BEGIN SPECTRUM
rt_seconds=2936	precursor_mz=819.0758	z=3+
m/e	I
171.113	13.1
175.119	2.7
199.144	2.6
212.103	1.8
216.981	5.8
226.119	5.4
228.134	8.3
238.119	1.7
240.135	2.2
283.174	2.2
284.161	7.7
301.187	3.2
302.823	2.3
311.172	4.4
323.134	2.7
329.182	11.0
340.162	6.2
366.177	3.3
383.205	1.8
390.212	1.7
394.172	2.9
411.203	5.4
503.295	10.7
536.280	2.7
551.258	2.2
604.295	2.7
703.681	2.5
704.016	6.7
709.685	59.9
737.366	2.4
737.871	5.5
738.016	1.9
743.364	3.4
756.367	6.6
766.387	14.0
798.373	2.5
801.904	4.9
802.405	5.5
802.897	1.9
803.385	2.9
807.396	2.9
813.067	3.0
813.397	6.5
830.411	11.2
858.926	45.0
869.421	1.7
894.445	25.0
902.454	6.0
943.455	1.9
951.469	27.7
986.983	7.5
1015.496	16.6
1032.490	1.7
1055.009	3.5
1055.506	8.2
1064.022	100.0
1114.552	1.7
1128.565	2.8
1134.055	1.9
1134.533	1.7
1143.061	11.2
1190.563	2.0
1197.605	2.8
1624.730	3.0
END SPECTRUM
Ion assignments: {"y1 +R": 175.119, "y3 +SQ": 390.212, "y4 +L": 503.295, "y11++": 604.295, "y14++ +PGI": 737.871, "y15++ +G": 766.387, "y16++ +A": 801.904, "y17++ +G": 830.411, "y18++ +G": 858.926, "y19++ +A": 894.445, "y20++ +N": 951.469, "y21++ +A": 986.983, "y22++ +G": 1015.496, "y23++ +P": 1064.022, "y24++ +T": 1114.552, "y24+++": 743.364, "y25++ +G": 1143.061, "b2 +AV": 171.113, "b3 +G": 228.134, "b4 +T": 329.182, "y9-NH3": 1032.490, "y11-NH3": 1190.563, "y23-H2O++": 1055.009, "y23-NH3++": 1055.506, "y25-H2O++": 1134.055, "y25-NH3++": 1134.533, "b4-H2O": 311.172, "b7-H2O": 536.280, "a4": 301.187, "precursor-H2O+++": 813.067, "precursor-NH3+++": 813.397, "internal GPG": 212.103, "internal PGA": 226.119, "internal PGAN": 340.162, "y16++ M+1": 802.405}
Peptide matches:
1. AVGTPGANAGGAGPGISAMSRGDLSQR (confidence 0.99)
PTMs: none
Monoisotopic mass: 2454.2034 Da
Intensity explained: 72%
Neutral mass: 2454.206 Da

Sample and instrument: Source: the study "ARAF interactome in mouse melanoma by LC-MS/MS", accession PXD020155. Sample source (organism): Mus musculus. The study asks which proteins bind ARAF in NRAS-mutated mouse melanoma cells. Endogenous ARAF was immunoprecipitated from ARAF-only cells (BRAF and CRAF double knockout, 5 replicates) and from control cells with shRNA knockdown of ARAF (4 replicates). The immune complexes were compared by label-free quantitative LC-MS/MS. Sample details: strain: NRAS-mutated mouse melanoma cells; material: cultured melanoma cells; medium: HAM F-12 with 10% fetal bovine serum; extract: anti-ARAF immunoprecipitation, on-bead tryptic digest. enzyme=trypsin. These are HCD spectra acquired on Q Exactive HF-X.